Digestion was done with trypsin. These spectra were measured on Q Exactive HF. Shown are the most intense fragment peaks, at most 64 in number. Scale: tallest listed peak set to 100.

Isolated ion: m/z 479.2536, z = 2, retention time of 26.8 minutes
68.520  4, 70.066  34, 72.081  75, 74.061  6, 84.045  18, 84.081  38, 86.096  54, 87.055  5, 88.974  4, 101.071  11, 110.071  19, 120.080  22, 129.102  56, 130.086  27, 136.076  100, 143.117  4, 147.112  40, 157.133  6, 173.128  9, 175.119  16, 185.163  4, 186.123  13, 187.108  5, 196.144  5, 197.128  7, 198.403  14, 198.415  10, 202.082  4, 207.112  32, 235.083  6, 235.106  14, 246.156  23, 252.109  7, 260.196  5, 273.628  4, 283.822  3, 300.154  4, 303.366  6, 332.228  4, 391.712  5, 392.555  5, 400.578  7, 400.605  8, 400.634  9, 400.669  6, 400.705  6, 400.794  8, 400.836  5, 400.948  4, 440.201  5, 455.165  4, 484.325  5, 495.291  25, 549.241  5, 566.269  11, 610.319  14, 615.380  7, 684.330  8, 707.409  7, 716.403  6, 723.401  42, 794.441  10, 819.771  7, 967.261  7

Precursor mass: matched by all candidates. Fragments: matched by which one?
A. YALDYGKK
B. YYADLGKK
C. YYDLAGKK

YALDYGKK, candidate A. b and y ions with a match: 7 for A, 3 for B and 3 for C.

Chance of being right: 99%
Interpreted peaks:
- 147.11: y1
- 332.23: y3
- 495.29: y4
- 610.32: y5
- 723.40: y6
- 794.44: y7
- 235.11: b2
- 129.10: y1-H2O
- 130.09: y1-NH3
- 207.11: a2
- 300.15: int ALD
- 84.08: imm K-NH3
- 86.10: imm L/I
- 136.08: imm Y